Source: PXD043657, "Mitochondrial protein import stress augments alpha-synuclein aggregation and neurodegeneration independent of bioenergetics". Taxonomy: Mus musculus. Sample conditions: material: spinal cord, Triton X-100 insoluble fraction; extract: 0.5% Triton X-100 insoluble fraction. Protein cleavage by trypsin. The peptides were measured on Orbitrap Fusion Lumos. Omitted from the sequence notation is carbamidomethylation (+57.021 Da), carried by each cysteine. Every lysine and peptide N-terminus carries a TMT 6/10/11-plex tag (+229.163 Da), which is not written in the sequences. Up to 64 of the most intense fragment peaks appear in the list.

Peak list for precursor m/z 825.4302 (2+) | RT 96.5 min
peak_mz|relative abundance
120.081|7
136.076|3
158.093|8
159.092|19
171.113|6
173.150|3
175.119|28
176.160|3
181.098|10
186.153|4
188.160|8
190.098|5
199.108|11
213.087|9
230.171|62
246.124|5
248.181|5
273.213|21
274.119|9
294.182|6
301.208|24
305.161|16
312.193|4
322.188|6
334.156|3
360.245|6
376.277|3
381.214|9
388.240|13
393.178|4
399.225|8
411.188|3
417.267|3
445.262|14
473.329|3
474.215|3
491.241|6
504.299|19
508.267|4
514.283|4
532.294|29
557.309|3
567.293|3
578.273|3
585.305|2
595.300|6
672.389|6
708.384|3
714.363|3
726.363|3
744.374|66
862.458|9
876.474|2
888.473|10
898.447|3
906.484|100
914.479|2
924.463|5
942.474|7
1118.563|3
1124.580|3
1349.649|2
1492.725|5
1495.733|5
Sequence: ASGSPDPTISWFR
Confidence: 99%
Modified residues: only the fixed ones
Elemental formula: C72[13C]4H113N18[15N]O22
Monoisotopic mass: 1648.8412 Da
Intensity explained: 86%
Backbone bonds with an ion: 10 of 12
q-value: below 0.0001
Protein: Neural cell adhesion molecule 2 (Ncam2, O35136)
Organism: Mus musculus
Precursor neutral mass: 1648.846 Da
Stretches of unproven order: P5-D6, P7-T8
Fragment assignments:
m/z 120.081: F immonium
m/z 158.093: y1-NH3
m/z 159.092: W immonium
m/z 171.113: int(PT-CO)
m/z 175.119: y1
m/z 181.098: int(PT-H2O)
m/z 199.108: int(PT)
m/z 213.087: int(PD)
m/z 230.171: cleaved tag
m/z 246.124: int(SW-CO)
m/z 273.213: a1
m/z 274.119: int(SW)
m/z 294.182: int(PTI-H2O)
m/z 301.208: b1
m/z 305.161: y2-NH3
m/z 312.193: int(PTI)
m/z 322.188: y2
m/z 334.156: int(WF)
m/z 360.245: a2
m/z 388.240: b2
m/z 399.225: int(PTIS)
m/z 411.188: int(PDPT)
m/z 417.267: a3
m/z 445.262: b3
m/z 491.241: y3-NH3
m/z 504.299: a4
m/z 508.267: y3
m/z 514.283: b4-H2O
m/z 532.294: b4
m/z 578.273: y4-NH3
m/z 585.305: int(PTISW)
m/z 595.300: y4
m/z 708.384: y5
m/z 726.363: b6-H2O
m/z 744.374: b6
m/z 888.473: y7-H2O
m/z 906.484: y7
m/z 914.479: a8
m/z 924.463: b8-H2O
m/z 942.474: b8
m/z 1118.563: y9
m/z 1124.580: b10-H2O
m/z 1349.649: y12